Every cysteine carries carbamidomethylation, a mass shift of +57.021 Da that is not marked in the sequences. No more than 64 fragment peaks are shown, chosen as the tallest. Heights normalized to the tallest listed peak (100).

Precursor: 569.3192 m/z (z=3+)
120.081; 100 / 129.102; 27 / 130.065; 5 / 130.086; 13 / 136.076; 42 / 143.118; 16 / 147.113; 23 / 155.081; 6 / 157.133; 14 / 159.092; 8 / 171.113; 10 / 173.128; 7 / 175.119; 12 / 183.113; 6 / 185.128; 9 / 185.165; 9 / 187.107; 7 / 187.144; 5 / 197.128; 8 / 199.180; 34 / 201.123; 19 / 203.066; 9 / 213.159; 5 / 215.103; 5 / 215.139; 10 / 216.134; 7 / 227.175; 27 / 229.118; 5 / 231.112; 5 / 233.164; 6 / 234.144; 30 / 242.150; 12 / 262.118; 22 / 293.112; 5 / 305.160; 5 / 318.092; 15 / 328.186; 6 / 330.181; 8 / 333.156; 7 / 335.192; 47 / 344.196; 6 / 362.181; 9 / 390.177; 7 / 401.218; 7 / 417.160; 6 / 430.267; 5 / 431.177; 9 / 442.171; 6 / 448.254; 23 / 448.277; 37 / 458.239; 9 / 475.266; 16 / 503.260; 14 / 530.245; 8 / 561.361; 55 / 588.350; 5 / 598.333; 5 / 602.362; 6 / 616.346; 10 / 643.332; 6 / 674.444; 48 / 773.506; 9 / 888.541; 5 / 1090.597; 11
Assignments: 147.113 -> y1 | 234.144 -> y2 | 335.192 -> y3 | 448.277 -> y4 | 561.361 -> y5 | 674.444 -> y6 | 773.506 -> y7 | 888.541 -> y8 | 1090.597 -> y10 | 262.118 -> b3 | 333.156 -> b4 | 390.177 -> b5 | 503.260 -> b6 | 616.346 -> b7 | 129.102 -> y1-H2O | 130.086 -> y1-NH3 | 216.134 -> y2-H2O | 430.267 -> y4-H2O | 598.333 -> b7-H2O | 305.160 -> a4 | 362.181 -> a5 | 475.266 -> a6 | 588.350 -> a7 | 143.118 -> int GL-CO | 171.113 -> int GL | 173.128 -> int LS-CO | 183.113 -> int LS-H2O | 185.165 -> int VI-CO | 187.107 -> int DV-CO | 187.144 -> int LT-CO | 197.128 -> int LT-H2O | 199.180 -> int LL-CO | 201.123 -> int LS | 203.066 -> int SD | 213.159 -> int VI | 215.103 -> int DV | 215.139 -> int LT | 227.175 -> int LL | 242.150 -> int AGL | 318.092 -> int SDD | 328.186 -> int DVI | 417.160 -> int SDDV | 431.177 -> int LSDD | 120.081 -> imm(F)
Suggested sequence: GGFAGLLSDDVIILTSK
Confidence: near certain
Modified residues: none
Elemental formula: C77H128N18O25
Calculated mass: 1704.9298 Da
Intensity explained: 79%
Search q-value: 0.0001
Residues whose order the peaks leave open: G1-F3, S8-D9

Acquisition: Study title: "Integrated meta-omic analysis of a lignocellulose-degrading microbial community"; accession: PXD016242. Sample details: organism: SEM1b microbial consortium (Ruminiclostridium thermocellum, Coprothermobacter proteolyticus, Methanothermobacter thermautotrophicus and others); material: cells from culture; medium: spruce cellulose medium; time: 13 h. Peptides were generated by digestion with trypsin. The peptide ions were fragmented by HCD; the mass spectrometer was Q Exactive.